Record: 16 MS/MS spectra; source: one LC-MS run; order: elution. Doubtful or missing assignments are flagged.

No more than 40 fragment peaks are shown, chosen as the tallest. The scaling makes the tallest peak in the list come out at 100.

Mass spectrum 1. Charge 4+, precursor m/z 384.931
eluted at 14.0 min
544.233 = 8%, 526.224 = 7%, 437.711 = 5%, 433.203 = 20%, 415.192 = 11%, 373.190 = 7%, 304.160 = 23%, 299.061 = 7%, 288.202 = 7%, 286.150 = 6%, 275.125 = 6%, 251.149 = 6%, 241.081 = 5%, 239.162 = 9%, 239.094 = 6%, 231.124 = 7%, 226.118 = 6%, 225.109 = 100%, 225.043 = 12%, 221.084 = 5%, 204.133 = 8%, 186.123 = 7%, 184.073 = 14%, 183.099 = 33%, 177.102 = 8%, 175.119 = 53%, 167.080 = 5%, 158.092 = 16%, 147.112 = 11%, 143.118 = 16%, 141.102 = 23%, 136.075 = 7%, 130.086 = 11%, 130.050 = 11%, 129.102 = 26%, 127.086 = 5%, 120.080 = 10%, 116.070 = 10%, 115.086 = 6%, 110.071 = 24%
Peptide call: [Carbamidomethyl]-KHHLDGETEEER
Match confidence: less likely
Could also be: KH[Carbamidomethyl]HLDGETEEER, less likely; KHH[Carbamidomethyl]LDGETEEER, less likely
Annotated peaks under the best match: 175.12: y1 +R, 304.16: y2 +E, 433.20: y3 +E, 186.12: b1 +[Carbamidomethyl]-K, 373.19: b6++, 437.71: b7++ +E, 158.09: y1-NH3, 286.15: y2-H2O, 415.19: y3-H2O, 544.23: y4-H2O, 110.07: Imm-H

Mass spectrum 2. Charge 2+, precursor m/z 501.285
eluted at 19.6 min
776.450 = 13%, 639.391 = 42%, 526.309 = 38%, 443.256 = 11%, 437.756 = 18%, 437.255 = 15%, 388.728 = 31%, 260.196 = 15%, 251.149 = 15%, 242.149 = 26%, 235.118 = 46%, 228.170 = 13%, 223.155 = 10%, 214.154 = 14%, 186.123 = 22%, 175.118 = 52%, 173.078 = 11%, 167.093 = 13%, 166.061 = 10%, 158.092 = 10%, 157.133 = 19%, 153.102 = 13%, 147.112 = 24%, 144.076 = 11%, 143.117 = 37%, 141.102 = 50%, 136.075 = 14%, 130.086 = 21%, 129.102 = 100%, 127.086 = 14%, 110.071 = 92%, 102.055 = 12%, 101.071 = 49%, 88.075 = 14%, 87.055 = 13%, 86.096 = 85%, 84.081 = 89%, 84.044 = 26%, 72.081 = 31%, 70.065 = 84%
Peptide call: [Carbamidomethyl]-APHLTHLR
Match confidence: highly likely
Could also be: none found
Annotated peaks: 175.12: y1 +R, 526.31: y4 +THL, 639.39: y5 +L, 776.45: y6 +H, 388.73: y6++, 437.26: y7++ +P, 158.09: y1-NH3, 101.07: a1, 223.16: internal-HL-CO, 235.12: internal-PH, 251.15: internal-HL, 70.07: Imm-P, 86.10: Imm-L/I, 110.07: Imm-H

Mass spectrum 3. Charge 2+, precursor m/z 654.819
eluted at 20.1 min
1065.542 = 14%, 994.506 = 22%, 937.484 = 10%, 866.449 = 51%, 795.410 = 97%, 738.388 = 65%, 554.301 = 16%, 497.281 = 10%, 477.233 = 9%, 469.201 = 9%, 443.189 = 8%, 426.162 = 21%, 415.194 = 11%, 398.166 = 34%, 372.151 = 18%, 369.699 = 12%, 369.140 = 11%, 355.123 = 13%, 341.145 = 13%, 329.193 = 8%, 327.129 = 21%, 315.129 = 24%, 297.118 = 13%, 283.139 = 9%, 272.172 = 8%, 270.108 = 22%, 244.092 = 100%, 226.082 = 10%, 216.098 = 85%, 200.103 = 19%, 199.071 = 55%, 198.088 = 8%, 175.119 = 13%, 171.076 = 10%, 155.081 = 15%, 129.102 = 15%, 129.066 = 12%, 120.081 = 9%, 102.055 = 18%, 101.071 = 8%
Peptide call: [Carbamidomethyl]-GEAGAAGPSGPAGPR
Match confidence: about even
Could also be: GE[Carbamidomethyl]AGAAGPSGPAGPR, less likely
Annotated peaks under the best match: 175.12: y1 +R, 272.17: y2 +P, 329.19: y3 +G, 497.28: y5 +PA, 554.30: y6 +G, 738.39: y8 +PS, 369.70: y8++, 795.41: y9 +G, 866.45: y10 +A, 937.48: y11 +A, 994.51: y12 +G, 1065.54: y13 +A, 244.09: b2 +[Carbamidomethyl]-GE, 315.13: b3 +A, 372.15: b4 +G, 443.19: b5 +A, 226.08: b2-H2O, 297.12: b3-H2O, 216.10: a2, 415.19: a5, 101.07: internal-AG-CO, 129.07: internal-AG, 155.08: internal-GP, 200.10: internal-AGA, 283.14: internal-GPAG, 102.06: Imm-E

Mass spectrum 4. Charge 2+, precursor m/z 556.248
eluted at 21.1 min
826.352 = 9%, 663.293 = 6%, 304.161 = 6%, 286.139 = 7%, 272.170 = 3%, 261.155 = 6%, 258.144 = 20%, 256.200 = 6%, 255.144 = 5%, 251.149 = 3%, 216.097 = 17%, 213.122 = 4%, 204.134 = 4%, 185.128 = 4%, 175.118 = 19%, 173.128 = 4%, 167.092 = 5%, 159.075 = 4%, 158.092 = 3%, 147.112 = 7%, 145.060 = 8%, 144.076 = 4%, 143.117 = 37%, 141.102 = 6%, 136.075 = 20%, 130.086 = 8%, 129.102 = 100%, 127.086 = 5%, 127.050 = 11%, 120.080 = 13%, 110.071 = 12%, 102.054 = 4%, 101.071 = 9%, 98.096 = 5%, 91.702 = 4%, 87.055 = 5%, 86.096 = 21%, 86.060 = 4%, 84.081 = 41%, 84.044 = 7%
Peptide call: [Carbamidomethyl]-VEYTEEER
Match confidence: about even
Could also be: none found
Annotated peaks: 175.12: y1 +R, 304.16: y2 +E, 663.29: y5 +TEE, 826.35: y6 +Y, 286.14: b2 +[Carbamidomethyl]-VE, 158.09: y1-NH3, 129.10: a1, 258.14: a2, 84.04: Imm-E-H2O, 102.05: Imm-E, 136.08: Imm-Y

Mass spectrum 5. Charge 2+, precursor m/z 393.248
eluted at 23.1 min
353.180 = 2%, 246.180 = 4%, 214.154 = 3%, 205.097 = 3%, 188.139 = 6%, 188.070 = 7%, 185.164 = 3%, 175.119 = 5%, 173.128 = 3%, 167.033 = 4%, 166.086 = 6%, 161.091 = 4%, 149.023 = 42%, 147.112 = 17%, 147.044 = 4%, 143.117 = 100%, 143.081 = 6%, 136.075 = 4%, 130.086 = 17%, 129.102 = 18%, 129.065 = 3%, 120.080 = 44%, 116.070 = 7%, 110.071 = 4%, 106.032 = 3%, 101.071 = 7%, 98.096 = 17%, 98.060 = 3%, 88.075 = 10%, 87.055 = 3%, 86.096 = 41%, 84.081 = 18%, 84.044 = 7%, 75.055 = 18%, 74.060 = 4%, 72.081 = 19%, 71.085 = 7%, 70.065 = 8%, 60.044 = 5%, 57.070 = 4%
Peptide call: none found

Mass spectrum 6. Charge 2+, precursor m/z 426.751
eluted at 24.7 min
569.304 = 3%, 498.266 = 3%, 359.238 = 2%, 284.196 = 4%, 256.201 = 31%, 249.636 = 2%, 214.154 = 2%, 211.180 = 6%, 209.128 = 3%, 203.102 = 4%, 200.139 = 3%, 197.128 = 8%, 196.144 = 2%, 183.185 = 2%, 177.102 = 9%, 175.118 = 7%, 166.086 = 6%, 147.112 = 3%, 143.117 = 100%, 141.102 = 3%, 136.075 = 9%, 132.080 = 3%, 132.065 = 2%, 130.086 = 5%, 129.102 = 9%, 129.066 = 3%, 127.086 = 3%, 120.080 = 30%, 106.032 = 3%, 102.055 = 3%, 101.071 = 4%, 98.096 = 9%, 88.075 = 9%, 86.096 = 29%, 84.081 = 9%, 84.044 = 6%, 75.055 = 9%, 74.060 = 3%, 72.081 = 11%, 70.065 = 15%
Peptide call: not identified

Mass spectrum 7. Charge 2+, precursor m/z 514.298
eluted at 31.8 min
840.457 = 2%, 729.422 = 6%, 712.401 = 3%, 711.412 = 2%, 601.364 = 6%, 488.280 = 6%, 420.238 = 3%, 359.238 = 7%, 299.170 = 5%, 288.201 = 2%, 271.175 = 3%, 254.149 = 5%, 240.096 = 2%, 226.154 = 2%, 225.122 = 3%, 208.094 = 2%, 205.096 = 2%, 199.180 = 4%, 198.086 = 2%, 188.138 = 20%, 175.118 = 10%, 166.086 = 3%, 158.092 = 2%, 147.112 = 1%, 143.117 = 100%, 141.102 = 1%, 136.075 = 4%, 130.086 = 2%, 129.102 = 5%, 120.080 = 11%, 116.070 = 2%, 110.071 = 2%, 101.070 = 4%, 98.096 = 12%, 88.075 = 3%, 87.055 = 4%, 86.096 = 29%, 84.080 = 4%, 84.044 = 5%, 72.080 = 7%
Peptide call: [Carbamidomethyl]-LQQLEALR
Match confidence: more likely than not
Could also be: none found
Annotated peaks: 175.12: y1 +R, 288.20: y2 +L, 359.24: y3 +A, 488.28: y4 +E, 601.36: y5 +L, 729.42: y6 +Q, 299.17: b2 +[Carbamidomethyl]-LQ, 158.09: y1-NH3, 711.41: y6-H2O, 712.40: y6-NH3, 840.46: y7-NH3, 420.24: y7-H2O++, 143.12: a1, 271.18: a2, 84.04: Imm-E-H2O, 86.10: Imm-L/I, 101.07: Imm-Q

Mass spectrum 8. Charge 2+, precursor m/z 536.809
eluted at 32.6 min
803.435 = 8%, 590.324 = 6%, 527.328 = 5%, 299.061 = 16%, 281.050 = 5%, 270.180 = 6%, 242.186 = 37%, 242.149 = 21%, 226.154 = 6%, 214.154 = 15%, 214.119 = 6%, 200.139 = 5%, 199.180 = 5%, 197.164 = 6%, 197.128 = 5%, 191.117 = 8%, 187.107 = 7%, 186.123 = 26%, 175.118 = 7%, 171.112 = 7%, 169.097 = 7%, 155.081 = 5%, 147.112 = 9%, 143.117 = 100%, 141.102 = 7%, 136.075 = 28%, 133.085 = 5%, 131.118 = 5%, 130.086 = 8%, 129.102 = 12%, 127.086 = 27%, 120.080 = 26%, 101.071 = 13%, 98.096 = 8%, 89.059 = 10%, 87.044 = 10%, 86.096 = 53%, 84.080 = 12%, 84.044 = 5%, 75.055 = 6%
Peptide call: [Carbamidomethyl]-IVNVSSALGR
Match confidence: less likely
Could also be: none found
Annotated peaks: 175.12: y1 +R, 590.32: y6, 803.44: y8 +NV, 171.11: b1 +[Carbamidomethyl]-I, 270.18: b2 +V, 143.12: a1, 242.19: a2, 242.15: internal-ALG, 86.10: Imm-L/I

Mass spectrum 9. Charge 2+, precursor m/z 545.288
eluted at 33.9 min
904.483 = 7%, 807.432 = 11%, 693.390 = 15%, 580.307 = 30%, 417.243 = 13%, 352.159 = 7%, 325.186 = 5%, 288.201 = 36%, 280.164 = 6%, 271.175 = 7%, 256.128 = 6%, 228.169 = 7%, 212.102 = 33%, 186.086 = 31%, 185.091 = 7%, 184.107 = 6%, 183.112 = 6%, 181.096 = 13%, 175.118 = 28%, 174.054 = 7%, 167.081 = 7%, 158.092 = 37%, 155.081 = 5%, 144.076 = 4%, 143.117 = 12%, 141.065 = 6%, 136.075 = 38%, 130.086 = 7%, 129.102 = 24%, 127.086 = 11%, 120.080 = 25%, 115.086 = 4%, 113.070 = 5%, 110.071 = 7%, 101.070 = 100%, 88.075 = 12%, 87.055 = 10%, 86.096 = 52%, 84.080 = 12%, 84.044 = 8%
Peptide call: [Carbamidomethyl]-AGPNIYELR
Match confidence: more likely than not
Could also be: none found
Annotated peaks: 175.12: y1 +R, 288.20: y2 +L, 417.24: y3 +E, 580.31: y4 +Y, 693.39: y5 +I, 807.43: y6 +N, 904.48: y7 +P, 186.09: b2 +[Carbamidomethyl]-AG, 271.18: y2-NH3, 101.07: a1, 158.09: a2, 127.09: internal-GP-CO, 155.08: internal-GP, 184.11: internal-PN-CO, 212.10: internal-PN, 325.19: internal-PNI, 84.04: Imm-E-H2O, 86.10: Imm-L/I, 87.06: Imm-N, 136.08: Imm-Y

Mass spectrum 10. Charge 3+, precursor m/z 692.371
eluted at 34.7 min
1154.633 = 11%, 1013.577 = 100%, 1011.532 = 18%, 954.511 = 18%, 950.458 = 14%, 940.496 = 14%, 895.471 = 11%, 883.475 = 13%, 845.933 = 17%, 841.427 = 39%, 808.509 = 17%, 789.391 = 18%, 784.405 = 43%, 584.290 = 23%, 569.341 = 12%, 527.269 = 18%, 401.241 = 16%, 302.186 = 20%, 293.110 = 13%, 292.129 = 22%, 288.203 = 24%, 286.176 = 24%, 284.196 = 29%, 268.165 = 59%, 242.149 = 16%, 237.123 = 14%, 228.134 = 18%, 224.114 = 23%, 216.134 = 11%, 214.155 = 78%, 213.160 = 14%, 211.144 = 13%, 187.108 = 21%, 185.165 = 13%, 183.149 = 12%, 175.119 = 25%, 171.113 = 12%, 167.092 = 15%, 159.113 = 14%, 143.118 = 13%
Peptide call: VSVVLGGDH[Carbamidomethyl]SLAVGSISGHAR
Match confidence: about even
Could also be: VSVVLGGDHSLAVGSISGH[Carbamidomethyl]AR, less likely; VSVVLGGD[Carbamidomethyl]HSLAVGSISGHAR, less likely
Annotated peaks under the best match: 175.12: y1 +R, 527.27: y5, 784.41: y8 +GSI, 883.48: y9 +V, 954.51: y10 +A, 1154.63: y12 +SL, 789.39: y16++, 845.93: y17++ +L, 895.47: y18++ +V, 187.11: b2 +VS, 286.18: b3 +V, 268.17: b3-H2O, 159.11: a2, 228.13: internal-LGG, 284.20: internal-LAV

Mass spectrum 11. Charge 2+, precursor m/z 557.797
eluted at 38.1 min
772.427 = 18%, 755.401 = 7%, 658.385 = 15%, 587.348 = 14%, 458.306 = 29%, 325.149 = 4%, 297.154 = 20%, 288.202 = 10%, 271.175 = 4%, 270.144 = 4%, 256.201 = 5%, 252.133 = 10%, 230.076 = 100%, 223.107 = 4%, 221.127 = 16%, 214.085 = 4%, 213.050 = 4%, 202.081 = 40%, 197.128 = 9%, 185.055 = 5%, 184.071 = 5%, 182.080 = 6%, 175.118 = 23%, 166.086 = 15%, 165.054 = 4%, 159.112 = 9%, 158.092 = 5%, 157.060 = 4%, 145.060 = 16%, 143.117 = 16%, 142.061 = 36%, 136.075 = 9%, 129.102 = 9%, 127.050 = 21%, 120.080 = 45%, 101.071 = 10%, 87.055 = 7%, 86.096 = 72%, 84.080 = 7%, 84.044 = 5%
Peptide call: [Carbamidomethyl]-DGLNAEGLLR
Match confidence: about even
Could also be: D[Carbamidomethyl]GLNAEGLLR, less likely
Annotated peaks under the best match: 175.12: y1 +R, 288.20: y2 +L, 458.31: y4 +GL, 587.35: y5 +E, 658.39: y6 +A, 772.43: y7 +N, 230.08: b2 +[Carbamidomethyl]-DG, 158.09: y1-NH3, 271.18: y2-NH3, 755.40: y7-NH3, 325.15: b3-H2O, 145.06: a1, 202.08: a2, 84.04: Imm-E-H2O, 86.10: Imm-L/I, 87.06: Imm-N

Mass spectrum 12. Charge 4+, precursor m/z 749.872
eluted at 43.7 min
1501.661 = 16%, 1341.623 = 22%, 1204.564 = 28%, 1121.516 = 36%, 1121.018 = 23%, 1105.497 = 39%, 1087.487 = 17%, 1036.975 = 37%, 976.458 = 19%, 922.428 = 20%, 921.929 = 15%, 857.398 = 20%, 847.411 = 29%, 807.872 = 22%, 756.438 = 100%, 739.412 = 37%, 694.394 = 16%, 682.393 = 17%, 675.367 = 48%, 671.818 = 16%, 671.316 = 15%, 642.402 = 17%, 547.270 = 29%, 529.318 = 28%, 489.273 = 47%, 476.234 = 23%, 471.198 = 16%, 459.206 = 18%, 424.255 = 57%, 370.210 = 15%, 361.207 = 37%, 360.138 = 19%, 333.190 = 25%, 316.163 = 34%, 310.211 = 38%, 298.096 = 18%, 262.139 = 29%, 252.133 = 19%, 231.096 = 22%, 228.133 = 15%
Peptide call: [Carbamidomethyl]-KFPVLNPATEEVIC[Carbamidomethyl]HVEEGDKADVDK
Match confidence: more likely than not
Could also be: none found
Annotated peaks: 262.14: y2 +DK, 361.21: y3 +V, 476.23: y4 +D, 547.27: y5 +A, 675.37: y6 +K, 847.41: y8 +GD, 976.46: y9 +E, 1105.50: y10 +E, 1204.56: y11 +V, 1341.62: y12 +H, 671.32: y12++, 1501.66: y13 +C[Carbamidomethyl], 807.87: y14++ +I, 857.40: y15++ +V, 921.93: y16++ +E, 1036.98: y18++ +TE, 1121.02: y20++ +PA, 333.19: b2 +[Carbamidomethyl]-KF, 642.40: b5 +PVL, 756.44: b6 +N, 459.21: y4-NH3, 1087.49: y10-H2O, 316.16: b2-NH3, 739.41: b6-NH3, 370.21: b6-NH3++, 228.13: internal-LN, 231.10: internal-TE, 298.10: internal-C[Carbamidomethyl]H, 310.21: internal-PVL, 360.14: internal-TEE, 424.26: internal-PVLN, 671.82: y12++ isotope, 922.43: y16++ isotope, 1121.52: y20++ isotope

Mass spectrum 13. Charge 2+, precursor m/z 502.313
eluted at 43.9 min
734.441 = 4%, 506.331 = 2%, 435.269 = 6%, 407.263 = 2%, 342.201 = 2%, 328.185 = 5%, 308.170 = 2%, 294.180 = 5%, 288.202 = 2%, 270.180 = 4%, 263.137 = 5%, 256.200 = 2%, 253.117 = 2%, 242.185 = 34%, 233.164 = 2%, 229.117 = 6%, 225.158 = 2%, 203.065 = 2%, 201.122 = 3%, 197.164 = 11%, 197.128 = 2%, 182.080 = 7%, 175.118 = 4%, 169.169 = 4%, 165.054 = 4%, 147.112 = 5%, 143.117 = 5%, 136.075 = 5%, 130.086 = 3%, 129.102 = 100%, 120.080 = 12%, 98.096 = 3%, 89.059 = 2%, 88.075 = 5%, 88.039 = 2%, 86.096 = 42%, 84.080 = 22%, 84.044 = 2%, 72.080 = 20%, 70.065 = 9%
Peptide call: [Carbamidomethyl]-VIVEVLFK
Match confidence: more likely than not
Could also be: none found
Annotated peaks: 147.11: y1 +K, 294.18: y2 +F, 407.26: y3 +L, 506.33: y4 +V, 734.44: y6 +VE, 270.18: b2 +[Carbamidomethyl]-VI, 130.09: y1-NH3, 129.10: a1, 242.19: a2, 201.12: internal-VE-CO, 229.12: internal-VE, 328.19: internal-VEV, 342.20: internal-IVE, 72.08: Imm-V, 84.04: Imm-E-H2O, 84.08: Imm-K-NH3, 86.10: Imm-L/I, 120.08: Imm-F

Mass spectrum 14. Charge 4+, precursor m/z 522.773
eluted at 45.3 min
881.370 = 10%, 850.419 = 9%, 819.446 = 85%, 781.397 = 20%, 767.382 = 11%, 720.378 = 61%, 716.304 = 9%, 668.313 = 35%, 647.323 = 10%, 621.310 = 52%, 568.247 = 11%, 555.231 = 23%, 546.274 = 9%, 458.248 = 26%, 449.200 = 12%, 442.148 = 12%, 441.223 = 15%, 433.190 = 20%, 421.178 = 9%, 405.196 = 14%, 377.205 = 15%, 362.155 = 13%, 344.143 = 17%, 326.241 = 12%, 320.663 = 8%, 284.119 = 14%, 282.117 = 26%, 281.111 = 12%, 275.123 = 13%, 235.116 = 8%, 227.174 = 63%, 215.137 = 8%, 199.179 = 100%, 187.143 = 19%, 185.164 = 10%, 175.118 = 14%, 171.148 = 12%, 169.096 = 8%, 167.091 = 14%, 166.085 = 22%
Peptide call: no reliable match

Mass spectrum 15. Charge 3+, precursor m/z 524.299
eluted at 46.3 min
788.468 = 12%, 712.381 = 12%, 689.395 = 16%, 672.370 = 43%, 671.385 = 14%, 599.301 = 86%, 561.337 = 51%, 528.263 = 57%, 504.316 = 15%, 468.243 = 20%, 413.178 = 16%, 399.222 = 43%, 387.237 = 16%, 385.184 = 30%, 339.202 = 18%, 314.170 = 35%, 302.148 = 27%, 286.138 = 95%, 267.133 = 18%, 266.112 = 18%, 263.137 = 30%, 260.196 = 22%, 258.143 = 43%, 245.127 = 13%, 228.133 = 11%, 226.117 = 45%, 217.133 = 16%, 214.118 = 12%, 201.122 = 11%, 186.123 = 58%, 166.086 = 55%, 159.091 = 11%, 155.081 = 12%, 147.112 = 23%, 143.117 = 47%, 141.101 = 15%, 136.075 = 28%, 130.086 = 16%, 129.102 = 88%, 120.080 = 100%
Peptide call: [Carbamidomethyl]-VEIEAIAVQGPFIK
Match confidence: more likely than not
Could also be: none found
Annotated peaks: 147.11: y1 +K, 260.20: y2 +I, 504.32: y4 +PF, 561.34: y5 +G, 689.40: y6 +Q, 788.47: y7 +V, 286.14: b2 +[Carbamidomethyl]-VE, 399.22: b3 +I, 528.26: b4 +E, 599.30: b5 +A, 712.38: b6 +I, 130.09: y1-NH3, 672.37: y6-NH3, 129.10: a1, 258.14: a2, 155.08: internal-GP, 217.13: internal-PF-CO, 228.13: internal-VQ, 245.13: internal-PF, 302.15: internal-GPF, 314.17: internal-IEA, 120.08: Imm-F

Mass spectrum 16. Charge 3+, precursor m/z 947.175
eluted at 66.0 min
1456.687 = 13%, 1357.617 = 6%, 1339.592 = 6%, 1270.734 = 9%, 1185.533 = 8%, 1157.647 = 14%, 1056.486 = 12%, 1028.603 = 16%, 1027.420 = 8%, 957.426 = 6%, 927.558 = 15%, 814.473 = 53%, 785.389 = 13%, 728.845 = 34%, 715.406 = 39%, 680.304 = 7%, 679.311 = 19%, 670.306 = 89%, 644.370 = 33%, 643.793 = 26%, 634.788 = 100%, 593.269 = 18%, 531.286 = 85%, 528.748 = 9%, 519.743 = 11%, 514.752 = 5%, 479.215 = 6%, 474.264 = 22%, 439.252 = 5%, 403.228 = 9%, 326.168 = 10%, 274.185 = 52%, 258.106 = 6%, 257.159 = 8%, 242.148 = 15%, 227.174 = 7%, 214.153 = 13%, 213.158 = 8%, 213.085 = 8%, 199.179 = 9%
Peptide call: [Carbamidomethyl]-IAGC[Carbamidomethyl]LHM[Oxidation]TVETAVLIETLVALGAEVR
Match confidence: about even
Could also be: IAGC[Carbamidomethyl]LH[Carbamidomethyl]M[Oxidation]TVETAVLIETLVALGAEVR, less likely
Annotated peaks under the best match: 274.19: y2 +VR, 403.23: y3 +E, 474.26: y4 +A, 531.29: y5 +G, 644.37: y6 +L, 715.41: y7 +A, 814.47: y8 +V, 927.56: y9 +L, 1028.60: y10 +T, 1157.65: y11 +E, 1270.73: y12 +I, 242.15: b2 +[Carbamidomethyl]-IA, 957.43: b8, 479.22: b8++, 1056.49: b9 +V, 528.75: b9++, 1185.53: b10 +E, 593.27: b10++, 643.79: b11++ +T, 1357.62: b12 +A, 679.31: b12++, 1456.69: b13 +V, 728.85: b13++, 785.39: b14++ +L, 257.16: y2-NH3, 519.74: b9-H2O++, 634.79: b11-H2O++, 670.31: b12-H2O++, 214.15: a2, 199.18: internal-LI-CO, 213.16: internal-VL, 227.17: internal-LI, 258.11: internal-GAE

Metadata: Runs compare knockout and wild-type samples across two acquisition batches. The later batch pairs liver and lung samples from individual knockout and wild-type animals; the earlier batch splits samples into H and L groups. Proteolysis: trypsin. Ion dissociation was performed by HCD.